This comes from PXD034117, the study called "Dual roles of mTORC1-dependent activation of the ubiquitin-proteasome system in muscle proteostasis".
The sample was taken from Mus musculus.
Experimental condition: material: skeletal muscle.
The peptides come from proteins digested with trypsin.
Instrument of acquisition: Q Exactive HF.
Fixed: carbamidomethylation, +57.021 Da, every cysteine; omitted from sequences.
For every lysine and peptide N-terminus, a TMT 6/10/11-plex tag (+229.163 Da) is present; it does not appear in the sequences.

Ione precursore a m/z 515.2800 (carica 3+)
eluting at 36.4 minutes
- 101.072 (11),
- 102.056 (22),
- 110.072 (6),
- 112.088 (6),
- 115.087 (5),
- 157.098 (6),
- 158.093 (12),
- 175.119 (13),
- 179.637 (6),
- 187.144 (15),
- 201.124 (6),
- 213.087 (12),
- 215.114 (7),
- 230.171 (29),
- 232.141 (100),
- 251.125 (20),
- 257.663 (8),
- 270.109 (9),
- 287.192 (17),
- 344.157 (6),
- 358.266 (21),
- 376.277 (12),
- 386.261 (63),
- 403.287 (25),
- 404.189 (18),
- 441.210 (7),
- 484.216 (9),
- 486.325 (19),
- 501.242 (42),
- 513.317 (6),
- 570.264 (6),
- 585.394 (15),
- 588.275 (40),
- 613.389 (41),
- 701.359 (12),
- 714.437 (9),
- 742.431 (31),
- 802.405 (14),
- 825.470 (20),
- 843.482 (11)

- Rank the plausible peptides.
  GVQVETISPGDGR - 90%

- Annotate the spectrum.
  101.072,imm. Q
102.056,imm. E
112.088,imm. R-NH3
158.093,y1-NH3
175.119,y1
201.124,internal IS
215.114,y2-NH3
230.171,intact tag
232.141,y2
251.125,y5 2+
270.109,internal PGD
287.192,b1
358.266,a2
386.261,b2
404.189,y4
484.216,y5-NH3
486.325,a3
501.242,y5
570.264,y6-H2O
585.394,a4
588.275,y6
613.389,b4
701.359,y7
714.437,a5
742.431,b5
802.405,y8
825.470,b6-H2O
843.482,b6

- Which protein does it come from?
  Peptidyl-prolyl cis-trans isomerase FKBP1A (Fkbp1a, P26883), residues 2 to 14.

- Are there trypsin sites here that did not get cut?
  None present.